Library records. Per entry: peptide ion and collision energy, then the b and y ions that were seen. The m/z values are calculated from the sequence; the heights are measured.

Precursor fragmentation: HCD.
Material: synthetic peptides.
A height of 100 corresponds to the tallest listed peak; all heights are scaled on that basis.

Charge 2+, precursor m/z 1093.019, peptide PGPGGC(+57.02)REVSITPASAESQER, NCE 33
```text
1. 175.119|100 [y1]
2. 519.252|71 [y4]
3. 606.296|14 [b12++]
4. 648.295|15 [y5]
5. 682.309|17 [b7]
6. 719.332|14 [y6]
7. 811.352|14 [b8]
8. 877.401|14 [y8]
9. 910.420|18 [b9]
10. 910.434|18 [y16++]
11. 974.454|53 [y9]
12. 1015.982|24 [y19++]
13. 1075.501|66 [y10]
14. 1110.536|21 [b11]
15. 1188.585|13 [y11]
16. 1211.584|42 [b12]
17. 1275.618|33 [y12]
18. 1374.686|19 [y13]
19. 1503.729|24 [y14]
20. 1666.785|41 [b17]
```

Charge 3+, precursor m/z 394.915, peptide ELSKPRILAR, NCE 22
```text
1. 243.134|8 [b2]
2. 363.243|42 [y6++]
3. 427.290|8 [y7++]
4. 470.806|100 [y8++]
5. 527.348|12 [y9++]
```

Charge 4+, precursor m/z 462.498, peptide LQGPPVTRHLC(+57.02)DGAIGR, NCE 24
```text
1. 173.116|1 [y3++]
2. 175.119|1 [y1]
3. 232.140|2 [y2]
4. 242.150|13 [b2]
5. 299.171|1 [b3]
6. 345.224|3 [y3]
7. 374.674|1 [y7++]
8. 396.224|1 [b4]
9. 416.262|1 [y4]
10. 419.216|1 [y11+++]
11. 420.561|1 [b11+++]
12. 431.216|2 [y8++]
13. 452.238|1 [y12+++]
14. 458.903|1 [b12+++]
15. 473.283|4 [y5]
16. 477.910|2 [b13+++]
17. 484.589|1 [y13+++]
18. 493.277|1 [b5]
19. 493.780|1 [b9++]
20. 499.745|1 [y9++]
21. 501.589|1 [b14+++]
22. 516.940|9 [y14+++]
23. 535.947|100 [y15+++]
24. 550.322|1 [b10++]
25. 577.796|1 [y10++]
26. 578.634|21 [y16+++]
27. 588.310|4 [y6]
28. 628.320|4 [y11++]
29. 630.338|1 [b11++]
30. 677.854|2 [y12++]
31. 687.851|1 [b12++]
32. 716.362|1 [b13++]
33. 726.380|20 [y13++]
34. 748.341|2 [y7]
35. 751.880|1 [b14++]
36. 774.907|1 [y14++]
37. 803.418|1 [y15++]
38. 861.425|1 [y8]
```

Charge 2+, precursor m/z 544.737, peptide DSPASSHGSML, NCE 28
```text
1. 132.102|17 [y1]
2. 203.066|9 [b2]
3. 263.142|5 [y2]
4. 300.119|1 [b3]
5. 371.156|1 [b4]
6. 443.708|100 [y9++]
7. 631.287|3 [y6]
8. 718.319|12 [y7]
9. 789.356|10 [y8]
10. 826.333|4 [b9]
11. 886.409|21 [y9]
12. 957.373|4 [b10]
```

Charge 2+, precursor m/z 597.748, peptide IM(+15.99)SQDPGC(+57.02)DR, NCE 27
```text
1. 261.127|48 [b2]
2. 348.159|6 [b3]
3. 541.206|21 [y9++]
4. 591.244|19 [b5]
5. 604.251|75 [y5]
6. 719.278|16 [y6]
7. 847.336|7 [y7]
8. 934.368|100 [y8]
9. 1081.404|7 [y9]
```

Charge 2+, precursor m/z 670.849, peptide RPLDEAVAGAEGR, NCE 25
```text
1. 175.119|10 [y1]
2. 232.140|87 [y2]
3. 254.161|17 [b2]
4. 482.272|100 [b4]
5. 611.315|16 [b5]
6. 730.384|21 [y8]
7. 781.420|10 [b7]
8. 852.457|8 [b8]
9. 859.427|83 [y9]
10. 974.454|9 [y10]
11. 980.516|6 [b10]
12. 1087.538|16 [y11]
13. 1109.559|56 [b11]
14. 1166.580|8 [b12]
15. 1184.591|49 [y12]
```

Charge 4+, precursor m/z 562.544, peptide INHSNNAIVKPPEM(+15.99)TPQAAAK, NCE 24
```text
1. 147.113|1 [y1]
2. 218.150|1 [y2]
3. 228.134|1 [b2]
4. 283.638|1 [b5++]
5. 289.187|1 [y3]
6. 293.171|8 [y6++]
7. 340.659|17 [b6++]
8. 343.695|1 [y7++]
9. 360.224|2 [y4]
10. 365.193|2 [b3]
11. 376.178|32 [b7++]
12. 417.213|1 [y8++]
13. 432.720|8 [b8++]
14. 461.915|2 [y13+++]
15. 482.254|1 [b9++]
16. 488.283|1 [y5]
17. 499.610|5 [y14+++]
18. 521.265|1 [b14+++]
19. 566.268|4 [b5]
20. 578.787|68 [y11++]
21. 585.336|27 [y6]
22. 642.834|21 [y12++]
23. 674.014|2 [y19+++]
24. 680.311|14 [b6]
25. 686.383|6 [y7]
26. 692.369|100 [y13++]
27. 707.875|5 [b13++]
28. 748.911|69 [y14++]
29. 751.348|39 [b7]
30. 781.393|4 [b14++]
31. 784.429|7 [y15++]
32. 831.917|2 [b15++]
33. 833.419|3 [y8]
34. 864.432|4 [b8]
35. 1059.514|1 [y10]
36. 1156.567|9 [y11]
```

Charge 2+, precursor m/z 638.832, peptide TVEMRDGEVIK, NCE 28
```text
1. 147.113|54 [y1]
2. 201.123|17 [b2]
3. 260.197|36 [y2]
4. 330.166|5 [b3]
5. 359.265|13 [y3]
6. 459.703|11 [b8++]
7. 474.253|21 [y8++]
8. 509.237|6 [b9++]
9. 538.774|10 [y9++]
10. 545.329|12 [y5]
11. 565.779|2 [b10++]
12. 588.308|6 [y10++]
13. 617.308|14 [b5]
14. 660.356|4 [y6]
15. 732.334|13 [b6]
16. 789.356|1 [b7]
17. 918.399|55 [b8]
18. 947.498|5 [y8]
19. 1017.467|100 [b9]
20. 1076.541|22 [y9]
21. 1130.551|62 [b10]
```

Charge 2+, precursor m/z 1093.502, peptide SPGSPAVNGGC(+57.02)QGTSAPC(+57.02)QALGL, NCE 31
```text
1. 185.092|11 [b2]
2. 189.123|15 [y2]
3. 242.114|16 [b3]
4. 329.146|26 [b4]
5. 497.235|19 [b6]
6. 501.303|13 [y5]
7. 596.304|46 [b7]
8. 710.347|22 [b8]
9. 758.387|100 [y7]
10. 1112.479|20 [b12]
11. 1428.617|49 [b16]
```